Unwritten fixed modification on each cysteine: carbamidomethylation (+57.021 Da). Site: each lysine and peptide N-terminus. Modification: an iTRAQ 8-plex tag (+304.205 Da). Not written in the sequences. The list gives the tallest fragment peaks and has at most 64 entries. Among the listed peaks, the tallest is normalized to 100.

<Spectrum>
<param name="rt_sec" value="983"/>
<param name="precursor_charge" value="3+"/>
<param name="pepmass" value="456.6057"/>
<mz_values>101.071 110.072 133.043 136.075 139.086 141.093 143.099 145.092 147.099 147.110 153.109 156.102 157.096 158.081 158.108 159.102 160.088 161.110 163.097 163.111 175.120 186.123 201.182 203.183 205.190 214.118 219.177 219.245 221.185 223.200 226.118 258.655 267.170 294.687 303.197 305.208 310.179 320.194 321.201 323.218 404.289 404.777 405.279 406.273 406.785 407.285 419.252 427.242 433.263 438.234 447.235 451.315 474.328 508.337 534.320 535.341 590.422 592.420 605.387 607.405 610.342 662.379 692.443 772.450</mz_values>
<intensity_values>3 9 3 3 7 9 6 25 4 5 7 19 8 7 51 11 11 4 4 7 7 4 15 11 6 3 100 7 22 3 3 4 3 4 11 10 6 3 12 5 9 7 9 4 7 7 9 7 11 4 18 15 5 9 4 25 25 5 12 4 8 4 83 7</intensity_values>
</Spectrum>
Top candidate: QTQTPGK
Assignment confidence: highly likely, 90%
Mods: only the fixed ones
Intensity explained: 12%
Bonds covered: 6 of 6
Neutral mass: 1366.795 Da
Stretches of unproven order: none
Labelled peaks:
451.32  y1
508.34  y2
605.39  y3
303.20  y3^2
433.26  b1
534.32  b2
662.38  b3
294.69  y3-17^2
405.28  a1
101.07  Imm-Q
305.21  tag ion

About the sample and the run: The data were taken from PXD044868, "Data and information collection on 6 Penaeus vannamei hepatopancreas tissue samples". Sample origin: Penaeus vannamei. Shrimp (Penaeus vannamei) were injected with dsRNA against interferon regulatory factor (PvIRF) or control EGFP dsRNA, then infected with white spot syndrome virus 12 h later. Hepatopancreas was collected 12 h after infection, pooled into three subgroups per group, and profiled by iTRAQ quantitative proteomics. Sample details: material: hepatopancreas; treatment: white spot syndrome virus infection; time: 12 h post infection. Digest: trypsin. Instrument = Q Exactive HF.